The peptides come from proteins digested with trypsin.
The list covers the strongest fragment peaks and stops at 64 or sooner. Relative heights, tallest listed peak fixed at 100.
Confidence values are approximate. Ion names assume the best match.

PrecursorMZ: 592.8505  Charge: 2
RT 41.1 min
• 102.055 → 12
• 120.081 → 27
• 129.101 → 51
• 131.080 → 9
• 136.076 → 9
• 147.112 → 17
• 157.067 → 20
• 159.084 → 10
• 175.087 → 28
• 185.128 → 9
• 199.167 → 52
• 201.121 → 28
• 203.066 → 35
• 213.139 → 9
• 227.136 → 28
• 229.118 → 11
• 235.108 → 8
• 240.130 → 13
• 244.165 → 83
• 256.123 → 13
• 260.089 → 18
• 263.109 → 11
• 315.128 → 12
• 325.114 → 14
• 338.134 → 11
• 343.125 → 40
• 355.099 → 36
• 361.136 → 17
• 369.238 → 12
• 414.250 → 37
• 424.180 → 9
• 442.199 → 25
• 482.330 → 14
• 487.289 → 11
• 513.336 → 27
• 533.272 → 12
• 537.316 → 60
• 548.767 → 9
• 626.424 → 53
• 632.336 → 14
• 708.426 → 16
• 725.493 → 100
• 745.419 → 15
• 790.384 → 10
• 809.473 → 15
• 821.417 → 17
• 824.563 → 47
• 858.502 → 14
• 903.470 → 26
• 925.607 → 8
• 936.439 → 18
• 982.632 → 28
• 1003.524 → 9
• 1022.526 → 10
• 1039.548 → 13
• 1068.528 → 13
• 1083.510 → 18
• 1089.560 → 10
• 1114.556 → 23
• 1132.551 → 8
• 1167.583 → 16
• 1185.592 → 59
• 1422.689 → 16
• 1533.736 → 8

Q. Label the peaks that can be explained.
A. y1 +K 147.11, y2 +P 244.17, y5 +VGL 513.34, y6 +L 626.42, y7 +V 725.49, y8 +V 824.56, y9 +T 925.61, y10 +G 982.63, b2 +SN(deam) 203.07, b3 +G 260.09, b4 +T 361.14, y1-H2O 129.10, y2-NH3 227.14, b4-H2O 343.13, b5-H2O 442.20

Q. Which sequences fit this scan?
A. SN(deam)GTVVLVGLPK, very strong, 98%

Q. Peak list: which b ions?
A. b2, b3 and b4.

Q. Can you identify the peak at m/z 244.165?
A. m/z 244.165 is identified as y2, representing the last 2 residues (PK), charge 1+.

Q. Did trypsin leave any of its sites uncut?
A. None present.